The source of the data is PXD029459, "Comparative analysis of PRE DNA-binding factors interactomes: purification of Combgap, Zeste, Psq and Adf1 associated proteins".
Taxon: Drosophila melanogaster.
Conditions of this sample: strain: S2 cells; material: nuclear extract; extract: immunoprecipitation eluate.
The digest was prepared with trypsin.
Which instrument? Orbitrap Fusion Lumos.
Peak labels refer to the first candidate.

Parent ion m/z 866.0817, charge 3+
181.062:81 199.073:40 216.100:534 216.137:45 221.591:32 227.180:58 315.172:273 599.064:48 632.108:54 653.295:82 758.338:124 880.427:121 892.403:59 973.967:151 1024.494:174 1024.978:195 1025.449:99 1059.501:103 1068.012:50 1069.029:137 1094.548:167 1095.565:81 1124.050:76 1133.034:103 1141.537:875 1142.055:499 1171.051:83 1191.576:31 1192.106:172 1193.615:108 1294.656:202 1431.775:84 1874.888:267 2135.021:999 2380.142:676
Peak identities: 653.295: y5 | 880.427: y7 | 1094.548: y9 | 1193.615: y10 | 1294.656: y11 | 973.967: y17^2 | 1024.494: y18^2 | 2135.021: y19 | 1068.012: y19^2 | 1141.537: y20^2 | 216.100: b2 | 315.172: b3 | 1059.501: y19-NH3^2 | 1133.034: y20-NH3^2 | 199.073: b2-NH3
ID: SQVFSTASDNQHTVTIQVYEGER (prob. 90%)
Elemental formula: C110H170N32O41; Precursor error: +1.2 ppm; Share of listed intensity explained: 58%; Backbone bonds with an ion: 10 of 22; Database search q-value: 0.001; Observed mass: 2595.223 Da; Stretches of unproven order: S1-Q2, A7-H12, T15-I16, Q17-V18, Y19-R23